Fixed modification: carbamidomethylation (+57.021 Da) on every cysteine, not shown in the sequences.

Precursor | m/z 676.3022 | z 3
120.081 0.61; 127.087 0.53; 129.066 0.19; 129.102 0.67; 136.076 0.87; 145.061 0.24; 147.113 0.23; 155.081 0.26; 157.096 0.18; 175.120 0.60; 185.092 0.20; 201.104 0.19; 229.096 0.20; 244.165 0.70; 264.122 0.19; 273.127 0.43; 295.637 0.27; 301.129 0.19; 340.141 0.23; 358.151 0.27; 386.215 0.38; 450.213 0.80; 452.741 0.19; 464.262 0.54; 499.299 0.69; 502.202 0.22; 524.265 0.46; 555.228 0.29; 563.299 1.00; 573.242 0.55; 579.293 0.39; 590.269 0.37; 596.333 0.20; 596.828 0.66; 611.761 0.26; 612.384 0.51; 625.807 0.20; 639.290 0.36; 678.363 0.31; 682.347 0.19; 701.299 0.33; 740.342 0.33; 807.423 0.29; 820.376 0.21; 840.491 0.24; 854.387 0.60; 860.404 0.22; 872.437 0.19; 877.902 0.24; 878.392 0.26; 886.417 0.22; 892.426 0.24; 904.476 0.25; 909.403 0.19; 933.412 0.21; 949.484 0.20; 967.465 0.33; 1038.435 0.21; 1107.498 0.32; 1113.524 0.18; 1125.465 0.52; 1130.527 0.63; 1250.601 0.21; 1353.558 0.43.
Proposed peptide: GSQDTGDHVYLNTDFAMR - 99%
Modifications: none
Theoretical neutral mass: 2025.8851 Da
Precursor error: -0.1 ppm
Matched intensity: 26%
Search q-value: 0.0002
Order not shown by the fragments: G1-S2, T5-V9, F15-M17
Fragment matches: 120.081 F immonium, 136.076 Y immonium, 145.061 b2, 175.120 y1, 524.265 y4, 639.290 y5, 740.342 y6, 820.376 y14++, 854.387 y7, 877.902 y15++, 933.412 y16-NH3++, 967.465 y8, 1113.524 y9-NH3, 1130.527 y9
Probable second peptide in the scan: GPQYYHYESPMILAM[+15.9949]GR, 3+, precursor 676.98. Ions: 155.081 b2, 450.213 y4, 563.299 y5, 807.423 y7, 904.476 y8, 1038.435 b8, 1125.465 b9, 1353.558 b11

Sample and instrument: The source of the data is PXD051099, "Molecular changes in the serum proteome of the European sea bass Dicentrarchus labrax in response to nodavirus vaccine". organism=Dicentrarchus labrax. Sample details: material: blood serum. The sample was digested using trypsin. Instrument | Orbitrap Exploris 480.